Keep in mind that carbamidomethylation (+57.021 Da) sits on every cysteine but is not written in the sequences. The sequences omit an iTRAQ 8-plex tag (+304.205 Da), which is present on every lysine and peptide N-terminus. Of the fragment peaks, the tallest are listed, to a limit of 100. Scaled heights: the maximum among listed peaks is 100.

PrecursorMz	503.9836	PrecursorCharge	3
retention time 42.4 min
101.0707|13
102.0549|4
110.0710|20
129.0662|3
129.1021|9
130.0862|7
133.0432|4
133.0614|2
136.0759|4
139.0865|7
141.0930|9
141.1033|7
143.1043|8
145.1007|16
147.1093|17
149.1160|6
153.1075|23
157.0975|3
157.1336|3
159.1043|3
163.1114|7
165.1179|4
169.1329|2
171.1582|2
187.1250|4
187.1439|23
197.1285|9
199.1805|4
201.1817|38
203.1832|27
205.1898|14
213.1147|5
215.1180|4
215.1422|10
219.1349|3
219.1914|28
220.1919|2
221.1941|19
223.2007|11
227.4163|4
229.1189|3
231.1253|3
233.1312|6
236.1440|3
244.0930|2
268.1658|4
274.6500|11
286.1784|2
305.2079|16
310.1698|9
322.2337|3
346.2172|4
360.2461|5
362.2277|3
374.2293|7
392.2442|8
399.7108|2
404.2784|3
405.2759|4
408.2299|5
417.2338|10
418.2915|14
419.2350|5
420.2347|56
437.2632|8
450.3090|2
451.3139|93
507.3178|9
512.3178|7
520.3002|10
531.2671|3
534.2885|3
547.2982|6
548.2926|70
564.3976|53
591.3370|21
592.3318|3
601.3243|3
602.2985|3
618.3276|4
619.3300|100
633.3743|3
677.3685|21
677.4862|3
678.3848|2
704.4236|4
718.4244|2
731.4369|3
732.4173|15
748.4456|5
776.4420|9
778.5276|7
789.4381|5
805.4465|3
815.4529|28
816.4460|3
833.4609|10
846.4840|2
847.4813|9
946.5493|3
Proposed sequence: DQAITLLK, 99%
Monoisotopic mass: 1508.9388 Da | Explained intensity: 47% | Bonds covered: 7 of 7 | Taxon: Capra hircus | Observed mass: 1508.929 Da
Fragment annotation: immonium Q (101.0707), whole tag (305.2079), a1 (392.2442), b1 (420.2347), y1 (451.3139), a2 (520.3002), b2-17 (531.2671), b2 (548.2926), y2 (564.3976), a3 (591.3370), b3-18 (601.3243), b3-17 (602.2985), b3 (619.3300), y3 (677.4862), a4 (704.4236), b4 (732.4173), y4 (778.5276), b5-18 (815.4529), b5 (833.4609), b6 (946.5493)

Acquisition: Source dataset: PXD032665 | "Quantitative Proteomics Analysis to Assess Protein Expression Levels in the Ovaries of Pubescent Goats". Source organism: Capra hircus. Sample conditions: strain: Anhui white goat; material: ovary; itraq mix: prepubertal and pubertal ovaries. Proteins were proteolysed with trypsin. The instrument in this experiment was Q Exactive HF.